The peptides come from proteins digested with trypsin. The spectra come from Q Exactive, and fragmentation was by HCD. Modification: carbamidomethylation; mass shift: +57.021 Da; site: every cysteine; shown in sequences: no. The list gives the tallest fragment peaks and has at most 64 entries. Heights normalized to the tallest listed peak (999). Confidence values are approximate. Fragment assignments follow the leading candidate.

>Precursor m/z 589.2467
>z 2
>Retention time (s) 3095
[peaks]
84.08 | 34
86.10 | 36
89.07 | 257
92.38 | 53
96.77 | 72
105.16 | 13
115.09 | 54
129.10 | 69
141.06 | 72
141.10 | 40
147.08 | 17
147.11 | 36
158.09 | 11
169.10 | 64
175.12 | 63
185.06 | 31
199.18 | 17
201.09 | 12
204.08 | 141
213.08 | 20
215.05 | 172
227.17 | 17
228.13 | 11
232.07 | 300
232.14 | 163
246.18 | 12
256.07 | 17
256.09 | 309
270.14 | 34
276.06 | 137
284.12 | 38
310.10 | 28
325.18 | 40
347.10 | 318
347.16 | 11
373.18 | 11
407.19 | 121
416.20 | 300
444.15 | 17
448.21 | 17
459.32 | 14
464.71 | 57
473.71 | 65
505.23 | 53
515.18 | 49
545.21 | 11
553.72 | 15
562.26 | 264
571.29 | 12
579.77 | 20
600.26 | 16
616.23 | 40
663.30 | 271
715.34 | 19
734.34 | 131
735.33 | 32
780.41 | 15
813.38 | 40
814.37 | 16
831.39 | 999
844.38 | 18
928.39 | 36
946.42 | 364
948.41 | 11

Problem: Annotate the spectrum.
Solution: 175.12 y1 +R, 232.14 y2 +G, 347.16 y3 +D, 448.21 y4 +T, 505.23 y5 +G, 562.26 y6 +G, 663.30 y7 +T, 734.34 y8 +A, 831.39 y9 +P, 416.20 y9^2, 946.42 y10 +D, 473.71 y10^2, 553.72 y11^2 +C, 232.07 b2 +AC, 347.10 b3 +D, 444.15 b4 +P, 515.18 b5 +A, 616.23 b6 +T, 158.09 y1-17, 813.38 y9-18, 814.37 y9-17, 407.19 y9-18^2, 928.39 y10-18, 464.71 y10-18^2, 545.21 y11-17^2, 204.08 a2, 141.10 int PA-28, 169.10 int PA, 213.08 int DP, 270.14 int PAT, 276.06 int CD, 284.12 int DPA

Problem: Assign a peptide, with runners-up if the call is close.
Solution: ACDPATGGTDGR
Assignment confidence: 0.99

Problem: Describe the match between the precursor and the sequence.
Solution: The calculated value is m/z 589.2488, and the resulting error is -3.5 ppm.

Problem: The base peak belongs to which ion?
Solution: The peak at m/z 831.39 is the ion y9, which here means the last 9 residues (PATGGTDGR), charge 1+.

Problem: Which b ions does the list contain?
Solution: b2, b3, b4, b5 and b6.

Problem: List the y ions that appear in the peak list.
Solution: y1, y2, y3, y4, y5, y6, y7, y8, y9, y10 and y11.